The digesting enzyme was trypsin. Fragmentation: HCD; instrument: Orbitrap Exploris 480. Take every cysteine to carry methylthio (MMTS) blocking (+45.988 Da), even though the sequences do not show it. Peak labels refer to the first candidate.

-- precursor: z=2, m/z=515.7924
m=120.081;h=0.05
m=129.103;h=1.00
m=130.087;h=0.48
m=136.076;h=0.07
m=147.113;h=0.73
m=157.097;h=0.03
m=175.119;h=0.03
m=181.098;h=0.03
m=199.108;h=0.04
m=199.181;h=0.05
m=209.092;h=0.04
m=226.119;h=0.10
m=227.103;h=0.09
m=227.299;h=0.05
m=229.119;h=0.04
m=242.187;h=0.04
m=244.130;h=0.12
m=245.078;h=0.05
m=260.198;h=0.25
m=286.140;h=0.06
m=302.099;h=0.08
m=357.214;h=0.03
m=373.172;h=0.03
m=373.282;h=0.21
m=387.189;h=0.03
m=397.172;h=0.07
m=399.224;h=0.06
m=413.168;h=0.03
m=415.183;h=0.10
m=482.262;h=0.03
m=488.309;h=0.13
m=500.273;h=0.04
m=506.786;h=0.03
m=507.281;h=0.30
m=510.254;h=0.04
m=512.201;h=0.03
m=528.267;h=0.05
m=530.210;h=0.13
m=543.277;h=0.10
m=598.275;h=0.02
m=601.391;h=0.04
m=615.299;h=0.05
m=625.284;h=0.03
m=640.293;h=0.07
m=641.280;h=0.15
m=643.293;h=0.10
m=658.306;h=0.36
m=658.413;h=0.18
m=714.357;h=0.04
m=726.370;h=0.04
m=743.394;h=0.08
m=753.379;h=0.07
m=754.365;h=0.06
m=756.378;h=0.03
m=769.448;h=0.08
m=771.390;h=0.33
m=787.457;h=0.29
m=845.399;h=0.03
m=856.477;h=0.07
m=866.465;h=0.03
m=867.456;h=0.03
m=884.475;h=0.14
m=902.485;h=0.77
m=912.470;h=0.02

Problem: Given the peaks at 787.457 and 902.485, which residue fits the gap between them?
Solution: Subtraction gives 115.028, which matches the residue mass of aspartate (D) (115.027).

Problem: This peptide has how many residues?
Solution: A total of 9 residues.

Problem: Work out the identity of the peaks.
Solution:
y1 +K: 147.113
y2 +L: 260.198
y3 +L: 373.282
y4 +D: 488.309
y5 +I: 601.391
y6 +G: 658.413
y7 +E: 787.457
y8 +D: 902.485
b2 +KD: 244.130
b3 +E: 373.172
b5 +GI: 543.277
b6 +D: 658.306
b7 +L: 771.390
b8 +L: 884.475
y1-H2O: 129.103
y1-NH3: 130.087
y2-H2O: 242.187
y7-H2O: 769.448
b2-H2O: 226.119
b2-NH3: 227.103
b4-NH3: 413.168
b6-H2O: 640.293
b6-NH3: 641.280
b7-H2O: 753.379
b7-NH3: 754.365
b8-H2O: 866.465
b8-NH3: 867.456
a7: 743.394
a8: 856.477
parent-H2O++: 506.786
parent-NH3++: 507.281
internal ID: 229.119
internal DE: 245.078
internal GID: 286.140
internal DEG: 302.099
internal GIDL: 399.224
internal DEGI: 415.183

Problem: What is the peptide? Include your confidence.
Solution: KDEGIDLLK (prob. 99%)